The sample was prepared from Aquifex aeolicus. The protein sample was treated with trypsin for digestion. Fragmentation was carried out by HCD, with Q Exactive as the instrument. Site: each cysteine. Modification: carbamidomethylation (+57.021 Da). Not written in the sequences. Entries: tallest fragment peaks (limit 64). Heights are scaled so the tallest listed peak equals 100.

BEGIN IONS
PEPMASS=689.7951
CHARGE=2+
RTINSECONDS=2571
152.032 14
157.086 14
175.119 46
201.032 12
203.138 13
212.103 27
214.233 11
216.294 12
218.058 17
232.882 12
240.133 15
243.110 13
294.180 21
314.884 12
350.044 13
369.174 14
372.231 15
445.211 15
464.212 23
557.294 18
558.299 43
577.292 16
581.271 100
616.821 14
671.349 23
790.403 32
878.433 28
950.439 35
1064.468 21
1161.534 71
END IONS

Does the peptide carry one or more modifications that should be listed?
Negative.

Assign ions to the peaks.
175.119: y1, 464.212: y4, 577.292: y5, 790.403: y8, 950.439: y9, 1064.468: y10, 1161.534: y11, 581.271: y11 2+, 218.058: b2, 212.103: PN internal

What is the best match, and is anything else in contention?
#1 GCPNCGGVISSDR, probability 0.99

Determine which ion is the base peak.
The peak at m/z 581.271 is y11 2+: the last 11 residues (PNCGGVISSDR), charge 2+.

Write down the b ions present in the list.
b2.

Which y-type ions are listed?
y1, y4, y5, y8, y9, y10 and y11.

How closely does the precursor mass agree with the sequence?
From the calculated m/z, 689.7955, an error of -0.6 ppm follows.